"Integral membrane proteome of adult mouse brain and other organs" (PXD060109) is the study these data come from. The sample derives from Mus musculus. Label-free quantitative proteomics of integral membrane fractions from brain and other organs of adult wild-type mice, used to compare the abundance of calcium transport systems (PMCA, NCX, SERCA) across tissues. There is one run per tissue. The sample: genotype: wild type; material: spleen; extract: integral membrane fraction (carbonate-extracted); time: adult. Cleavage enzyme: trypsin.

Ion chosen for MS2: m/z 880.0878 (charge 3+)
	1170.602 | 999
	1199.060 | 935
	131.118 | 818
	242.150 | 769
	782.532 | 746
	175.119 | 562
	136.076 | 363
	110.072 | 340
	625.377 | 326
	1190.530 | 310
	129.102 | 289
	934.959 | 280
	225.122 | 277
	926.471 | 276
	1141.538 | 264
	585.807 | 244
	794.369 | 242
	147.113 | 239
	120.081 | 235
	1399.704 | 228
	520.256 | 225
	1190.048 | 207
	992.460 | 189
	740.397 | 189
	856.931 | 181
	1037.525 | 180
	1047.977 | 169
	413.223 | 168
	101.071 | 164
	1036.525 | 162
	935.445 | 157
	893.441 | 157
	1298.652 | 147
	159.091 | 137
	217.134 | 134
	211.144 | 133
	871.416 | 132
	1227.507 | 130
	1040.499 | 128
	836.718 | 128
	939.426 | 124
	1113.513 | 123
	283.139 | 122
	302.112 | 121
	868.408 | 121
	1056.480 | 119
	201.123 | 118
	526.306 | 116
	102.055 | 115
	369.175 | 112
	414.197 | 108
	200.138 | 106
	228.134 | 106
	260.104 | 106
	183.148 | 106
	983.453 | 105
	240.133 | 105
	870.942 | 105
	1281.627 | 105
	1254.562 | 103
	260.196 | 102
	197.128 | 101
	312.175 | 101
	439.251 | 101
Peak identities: y1 +R (175.119) | y2 +H (312.175) | y3 +T (413.223) | y4 +L (526.306) | y5 +V (625.377) | y6 +D (740.397) | y7 +W (926.471) | y9 +PF (1170.602) | y9++ (585.807) | y10 +Q (1298.652) | y11 +T (1399.704) | y15++ (934.959) | y16++ +D (992.460) | y17++ +Q (1056.480) | y19++ +GL (1141.538) | y20++ +N[Deamidated] (1199.060) | b2 +LQ (242.150) | b4 +N[Deamidated]G (414.197) | b19++ (1113.513) | y10-NH3 (1281.627) | y16-H2O++ (983.453) | y20-H2O++ (1190.048) | y20-NH3++ (1190.530) | y21-NH3++ (1254.562) | b2-NH3 (225.122) | b18-H2O++ (1047.977) | WD internal (302.112) | immonium Q (101.071) | immonium H (110.072) | immonium F (120.081) | immonium W (159.091)
Top hit: LQN[Deamidated]GLQDC[Carbamidomethyl]ATHTQPFWDVLTHR
Confidence: very strong, 99%
Formula: C115H172N34O36S; Monoisotopic mass: 2637.2394 Da; Mass error: +0.8 ppm; Share of listed intensity explained: 58%; Bond coverage: 16 of 21; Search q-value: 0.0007; Source protein: H2-M beta 2 (H2-DMb2, Q31099); Taxon: Mus musculus; Measured neutral mass: 2637.242 Da